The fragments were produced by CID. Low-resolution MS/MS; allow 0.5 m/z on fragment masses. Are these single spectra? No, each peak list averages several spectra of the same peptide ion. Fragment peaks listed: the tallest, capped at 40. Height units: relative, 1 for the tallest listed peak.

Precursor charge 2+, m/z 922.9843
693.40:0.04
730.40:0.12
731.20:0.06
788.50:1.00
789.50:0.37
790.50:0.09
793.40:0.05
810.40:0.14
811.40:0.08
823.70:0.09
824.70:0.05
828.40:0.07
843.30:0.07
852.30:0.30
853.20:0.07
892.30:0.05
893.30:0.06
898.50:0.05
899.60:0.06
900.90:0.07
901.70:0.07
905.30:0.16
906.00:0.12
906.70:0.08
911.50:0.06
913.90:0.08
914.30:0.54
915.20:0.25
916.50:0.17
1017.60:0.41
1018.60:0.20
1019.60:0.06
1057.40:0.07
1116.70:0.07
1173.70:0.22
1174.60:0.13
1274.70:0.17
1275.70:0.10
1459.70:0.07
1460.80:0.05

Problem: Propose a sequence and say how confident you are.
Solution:
1. AAGWGQTGVTKPTSNTLR - 99%

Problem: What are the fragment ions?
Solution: 788.50 [y7], 916.50 [y8], 1017.60 [y9], 1116.70 [y10], 1173.70 [y11], 1274.70 [y12], 1459.70 [y14], 730.40 [y14 2+], 823.70 [y15 2+], 852.30 [y16 2+], 828.40 [b9], 898.50 [y8-H2O], 899.60 [y8-NH3], 810.40 [b9-H2O], 911.50 [b10-H2O], 914.30 [p-H2O 2+], 789.50 [y7 isotope], 1018.60 [y9 isotope], 1174.60 [y11 isotope], 1275.70 [y12 isotope], 1460.80 [y14 isotope]